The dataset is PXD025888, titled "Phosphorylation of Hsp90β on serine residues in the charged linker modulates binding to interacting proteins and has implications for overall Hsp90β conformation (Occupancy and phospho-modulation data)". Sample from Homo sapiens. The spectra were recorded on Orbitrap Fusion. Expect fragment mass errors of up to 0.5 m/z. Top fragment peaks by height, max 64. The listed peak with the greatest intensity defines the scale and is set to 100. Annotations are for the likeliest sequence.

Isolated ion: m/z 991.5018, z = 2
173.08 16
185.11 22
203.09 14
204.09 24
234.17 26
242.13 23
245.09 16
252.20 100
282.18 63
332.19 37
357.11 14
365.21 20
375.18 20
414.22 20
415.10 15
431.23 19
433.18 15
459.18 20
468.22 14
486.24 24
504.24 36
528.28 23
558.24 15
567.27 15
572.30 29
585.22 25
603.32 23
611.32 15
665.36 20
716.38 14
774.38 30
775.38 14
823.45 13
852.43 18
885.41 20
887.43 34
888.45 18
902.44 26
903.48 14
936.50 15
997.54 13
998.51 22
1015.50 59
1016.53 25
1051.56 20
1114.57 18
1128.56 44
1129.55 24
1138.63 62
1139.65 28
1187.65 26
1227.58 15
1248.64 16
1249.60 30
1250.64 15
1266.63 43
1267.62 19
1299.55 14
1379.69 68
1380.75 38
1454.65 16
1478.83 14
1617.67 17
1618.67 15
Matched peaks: 252.20 y2 +PK[Label:13C(6)15N(2)]; 365.21 y3 +I; 528.28 y4 +Y; 665.36 y5 +H; 823.45 y7 +SA; 936.50 y8 +L; 1051.56 y9 +D; 1138.63 y10 +S; 1266.63 y11 +Q; 1379.69 y12 +L; 1478.83 y13 +V; 173.08 b2 +AT; 375.18 b4 +SD; 504.24 b5 +E; 603.32 b6 +V; 716.38 b7 +L; 1454.65 b14; 1617.67 b15 +Y; 234.17 y2-H2O; 1248.64 y11-H2O; 1249.60 y11-NH3; 242.13 b3-H2O; 357.11 b4-H2O; 486.24 b5-H2O; 585.22 b6-H2O; 1299.55 b13-H2O; 1139.65 y10+i; 1250.64 y11-NH3+i; 1267.62 y11+i; 1380.75 y12+i; 1618.67 b15+i
Leading candidate: ATSDEVLQSDLSAHYIPK[Label:13C(6)15N(2)] 99%
Modified residues: a heavy SILAC label on K18
Formula: C80[13C]6H136N20[15N]2O31
Organism: Homo sapiens
Residues whose order the peaks leave open: A1-T2, S3-D4, S12-A13, P17-K18